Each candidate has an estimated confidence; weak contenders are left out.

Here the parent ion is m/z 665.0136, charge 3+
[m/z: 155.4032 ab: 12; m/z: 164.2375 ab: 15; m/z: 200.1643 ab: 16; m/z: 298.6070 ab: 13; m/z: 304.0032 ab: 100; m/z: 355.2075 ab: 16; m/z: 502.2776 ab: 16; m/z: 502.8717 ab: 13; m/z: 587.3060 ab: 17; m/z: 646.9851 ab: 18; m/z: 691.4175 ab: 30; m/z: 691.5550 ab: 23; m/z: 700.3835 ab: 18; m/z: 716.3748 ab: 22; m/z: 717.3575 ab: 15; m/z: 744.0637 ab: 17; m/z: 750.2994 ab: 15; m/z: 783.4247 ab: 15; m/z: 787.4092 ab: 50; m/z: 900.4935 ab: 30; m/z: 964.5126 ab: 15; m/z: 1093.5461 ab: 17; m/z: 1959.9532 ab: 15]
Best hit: TKEDILTYEIADVFHAK
Confidence in the match: high
PTMs: none
Elemental formula: C91H141N21O29
Monoisotopic mass: 1992.0204 Da
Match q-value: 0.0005
Protein: Sorting and assembly machinery component 50 homolog A (samm50a, Q803G5)
Organism: Danio rerio
Neutral mass: 1992.019 Da
Stretches of unproven order: T1-I5, T7-Y8, D12-V13, H15-K17
Labelled peaks: y3 = 355.2075, y4 = 502.2776, y6 = 716.3748, y7 = 787.4092, y8 = 900.4935, b5 = 587.3060, b6 = 700.3835, b8 = 964.5126, b9 = 1093.5461, b7-H2O = 783.4247

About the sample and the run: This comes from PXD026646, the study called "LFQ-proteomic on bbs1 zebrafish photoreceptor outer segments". Origin (species): Danio rerio. The proteins had been digested by trypsin. The instrument was Q Exactive HF, and the fragmentation method was HCD.